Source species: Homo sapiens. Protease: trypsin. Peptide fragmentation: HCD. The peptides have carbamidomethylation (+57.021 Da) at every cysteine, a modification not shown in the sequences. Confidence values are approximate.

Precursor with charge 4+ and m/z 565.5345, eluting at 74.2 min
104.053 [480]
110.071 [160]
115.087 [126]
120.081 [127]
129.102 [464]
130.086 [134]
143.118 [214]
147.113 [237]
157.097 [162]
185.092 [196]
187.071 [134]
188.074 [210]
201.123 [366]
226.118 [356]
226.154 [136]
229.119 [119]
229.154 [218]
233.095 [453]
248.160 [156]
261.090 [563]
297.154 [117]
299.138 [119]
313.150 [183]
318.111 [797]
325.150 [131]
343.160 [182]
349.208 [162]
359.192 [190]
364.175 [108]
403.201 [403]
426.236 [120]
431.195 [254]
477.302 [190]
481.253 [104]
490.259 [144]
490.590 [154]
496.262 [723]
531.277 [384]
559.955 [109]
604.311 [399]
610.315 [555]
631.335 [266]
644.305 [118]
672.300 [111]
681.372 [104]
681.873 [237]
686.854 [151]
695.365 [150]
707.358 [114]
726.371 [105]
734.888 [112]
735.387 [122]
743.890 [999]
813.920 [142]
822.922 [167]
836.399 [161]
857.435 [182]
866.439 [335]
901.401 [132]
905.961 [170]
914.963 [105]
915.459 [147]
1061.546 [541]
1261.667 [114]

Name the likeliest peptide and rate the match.
MEGLPSGTPQSLPKEDDKTTK (near certain)

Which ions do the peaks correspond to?
743.890 is y13 2+ | 318.111 is b3 | 496.262 is y13 3+ | 261.090 is b2 | 610.315 is y17 3+ | 1061.546 is y9 | 104.053 is imm(M) | 129.102 is y1-H2O | 233.095 is a2 | 403.201 is a4 | 531.277 is y9 2+ | 201.123 is internal SL | 226.118 is internal PQ | 866.439 is y16 2+ | 631.335 is y11 2+ | 431.195 is b4 | 147.113 is y1 | 185.092 is internal PS | 477.302 is y4 | 313.150 is internal PQS | 857.435 is y16-H2O 2+ | 343.160 is internal PSGT | 905.961 is y17-H2O 2+ | 822.922 is y15 2+ | 157.097 is internal PS-CO | 349.208 is y3 | 836.399 is y7 | 248.160 is y2 | 686.854 is y12-NH3 2+ | 695.365 is y12 2+ | 915.459 is y17 2+ iso1 | 813.920 is y15-H2O 2+ | 226.154 is internal PK | 130.086 is y1-NH3 | 187.071 is internal EG | 735.387 is y13-H2O 2+ iso1 | 426.236 is internal PQSL | 644.305 is a7 | 707.358 is y6 | 1261.667 is y11 | 734.888 is y13-H2O 2+ | 672.300 is b7 | 914.963 is y17 2+

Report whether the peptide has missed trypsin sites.
The missed-cleavage count is 2, with no cut after K14 and K18.

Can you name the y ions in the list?
y1, y2, y3, y4, y6, y7, y9, y11, y12, y13, y15, y16 and y17.

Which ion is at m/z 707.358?
Ion: y6. m/z: 707.358. Corresponds to the last 6 residues (DDKTTK), charge 1+.